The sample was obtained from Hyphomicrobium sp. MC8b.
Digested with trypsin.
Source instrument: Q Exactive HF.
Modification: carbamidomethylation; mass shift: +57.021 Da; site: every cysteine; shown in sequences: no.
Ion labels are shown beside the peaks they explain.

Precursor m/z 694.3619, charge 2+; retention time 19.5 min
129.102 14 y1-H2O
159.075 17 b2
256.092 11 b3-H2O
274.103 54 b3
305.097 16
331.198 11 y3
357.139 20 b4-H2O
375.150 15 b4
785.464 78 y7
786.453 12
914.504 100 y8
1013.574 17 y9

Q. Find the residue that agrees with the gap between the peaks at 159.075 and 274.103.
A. Observed 115.028, residue mass 115.027, matched to aspartate (D).

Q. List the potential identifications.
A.
1) TGDTVEGQIRSPK (confidence 99%)

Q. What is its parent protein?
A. Transcription termination factor Rho (rho, A0A1I7NSF4, Hyphomicrobium facile), residues 96 to 108 (not unique: other genes encoding it, 1).

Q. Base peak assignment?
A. m/z 914.504 represents y8, namely the last 8 residues (EGQIRSPK), charge 1+.

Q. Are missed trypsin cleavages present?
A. The number of missed sites is 1: after R10.

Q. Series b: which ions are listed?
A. b2, b3 and b4.